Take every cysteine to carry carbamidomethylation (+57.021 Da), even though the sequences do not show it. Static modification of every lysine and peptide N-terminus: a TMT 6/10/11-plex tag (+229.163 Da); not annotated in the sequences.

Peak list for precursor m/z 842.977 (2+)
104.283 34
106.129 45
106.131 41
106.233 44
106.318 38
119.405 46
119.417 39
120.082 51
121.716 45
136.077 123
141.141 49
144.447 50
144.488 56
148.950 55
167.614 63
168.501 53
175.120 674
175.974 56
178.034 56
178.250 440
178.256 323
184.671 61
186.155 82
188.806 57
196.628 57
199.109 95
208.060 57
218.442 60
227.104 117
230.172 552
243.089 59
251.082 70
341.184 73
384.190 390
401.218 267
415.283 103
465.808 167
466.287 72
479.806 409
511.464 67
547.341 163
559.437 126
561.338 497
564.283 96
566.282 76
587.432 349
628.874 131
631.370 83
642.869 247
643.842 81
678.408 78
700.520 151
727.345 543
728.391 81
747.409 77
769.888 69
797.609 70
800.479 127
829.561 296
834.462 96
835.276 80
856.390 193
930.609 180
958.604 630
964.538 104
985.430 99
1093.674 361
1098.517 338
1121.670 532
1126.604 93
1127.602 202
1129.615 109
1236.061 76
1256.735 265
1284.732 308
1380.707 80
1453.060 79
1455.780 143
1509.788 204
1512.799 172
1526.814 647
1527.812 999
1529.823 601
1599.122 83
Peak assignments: y1 = 175.120, b4 = 958.604, intact tag = 230.172, y5 = 727.345, b5 = 1121.670, b5²⁺ = 561.338, b4²⁺ = 479.806, y3-NH3 = 384.190, a5 = 1093.674, b1 = 587.432, y8 = 1098.517, b6 = 1284.732, b3 = 829.561, y3 = 401.218, a6 = 1256.735, b6²⁺ = 642.869, y6 = 856.390, a4 = 930.609, b2 = 700.520, a1 = 559.437, Y immonium = 136.077, PE internal = 227.104, y7 = 985.430, y4 = 564.283, precursor-NH3²⁺ = 834.462, PE-CO internal = 199.109, b8-NH3²⁺ = 747.409
Plausible peptides:
#1 KLEEYYPER [0.99]
Mods: only the fixed ones | Monoisotopic mass: 1683.9238 Da | Cleavages seen: 7 of 8 | Source protein: Porphobilinogen deaminase (hemC, B8G2M2) | Organism: Desulfitobacterium hafniense | Order not shown by the fragments: P7-E8

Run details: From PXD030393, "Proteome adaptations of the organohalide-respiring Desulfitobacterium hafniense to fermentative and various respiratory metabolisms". Sampled organism(s): Desulfitobacterium hafniense DCB-2. Protease for the digest: trypsin. The instrument in this experiment was Orbitrap Fusion Lumos; ions were fragmented by HCD.